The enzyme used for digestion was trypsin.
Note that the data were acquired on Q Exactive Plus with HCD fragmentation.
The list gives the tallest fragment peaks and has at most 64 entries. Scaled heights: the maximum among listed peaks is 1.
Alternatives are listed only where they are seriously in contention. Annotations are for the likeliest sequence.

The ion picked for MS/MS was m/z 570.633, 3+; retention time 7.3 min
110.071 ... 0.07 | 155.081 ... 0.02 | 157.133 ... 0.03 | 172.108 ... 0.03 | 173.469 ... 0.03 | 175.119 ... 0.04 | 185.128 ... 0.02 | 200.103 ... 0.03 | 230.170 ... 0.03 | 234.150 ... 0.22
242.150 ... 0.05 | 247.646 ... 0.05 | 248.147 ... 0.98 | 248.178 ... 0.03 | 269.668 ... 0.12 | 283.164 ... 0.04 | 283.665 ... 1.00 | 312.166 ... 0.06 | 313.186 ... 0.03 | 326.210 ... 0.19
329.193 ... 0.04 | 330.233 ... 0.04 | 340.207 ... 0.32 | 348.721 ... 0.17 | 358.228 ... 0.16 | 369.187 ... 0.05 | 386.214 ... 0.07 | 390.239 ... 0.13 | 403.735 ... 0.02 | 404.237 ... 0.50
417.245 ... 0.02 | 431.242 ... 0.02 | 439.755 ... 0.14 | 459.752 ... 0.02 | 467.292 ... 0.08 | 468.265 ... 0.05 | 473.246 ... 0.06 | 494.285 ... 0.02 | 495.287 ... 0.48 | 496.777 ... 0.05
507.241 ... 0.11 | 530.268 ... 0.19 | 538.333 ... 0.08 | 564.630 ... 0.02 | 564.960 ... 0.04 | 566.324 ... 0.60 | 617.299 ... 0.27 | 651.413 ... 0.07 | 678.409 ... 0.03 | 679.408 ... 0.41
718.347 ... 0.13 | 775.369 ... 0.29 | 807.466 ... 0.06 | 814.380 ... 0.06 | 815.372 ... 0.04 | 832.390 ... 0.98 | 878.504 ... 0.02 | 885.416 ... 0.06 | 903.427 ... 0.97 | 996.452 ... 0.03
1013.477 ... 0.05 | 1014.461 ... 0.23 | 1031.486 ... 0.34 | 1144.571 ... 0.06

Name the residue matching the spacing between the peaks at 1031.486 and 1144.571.
The gap comes to 113.085. The residue that fits is leucine or isoleucine (L/I), residue mass 113.084.

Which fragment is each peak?
175.119 (y(1)+ +R), 329.193 (y(3)+ +PG), 386.214 (y(4)+ +G), 473.246 (y(5)+ +S), 530.268 (y(6)+ +G), 617.299 (y(7)+ +S), 718.347 (y(8)+ +T), 775.369 (y(9)+ +G), 832.390 (y(10)+ +G), 903.427 (y(11)+ +A), 1031.486 (y(12)+ +Q), 1144.571 (y(13)+ +L), 358.228 (b(2)+ +(tmt)-GA), 495.287 (b(3)+ +H), 248.147 (b(3)++), 566.324 (b(4)+ +A), 283.665 (b(4)++), 679.408 (b(5)+ +L), 340.207 (b(5)++), 807.466 (b(6)+ +Q), 404.237 (b(6)++), 878.504 (b(7)+ +A), 439.755 (b(7)++), 468.265 (b(8)++ +G), 496.777 (b(9)++ +G), 312.166 (y(3)-NH3+), 369.187 (y(4)-NH3+), 814.380 (y(10)-H2O+), 885.416 (y(11)-H2O+), 1013.477 (y(12)-H2O+), 1014.461 (y(12)-NH3+), 507.241 (y(12)-H2O++), 431.242 (b(7)-NH3++), 459.752 (b(8)-NH3++), 330.233 (a(2)+), 467.292 (a(3)+), 538.333 (a(4)+), 651.413 (a(5)+), 564.630 (prec-H2O+++), 564.960 (prec-NH3+++), 155.081 (int GP), 157.133 (int AL-CO), 172.108 (int QA-CO), 185.128 (int AL), 200.103 (int QA), 242.150 (int LQ), 313.186 (int ALQ), 110.071 (Imm-H), 230.170 (intact tag)

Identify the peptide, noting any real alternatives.
(tmt)-GAHALQAGGTSGSGPGR [0.99]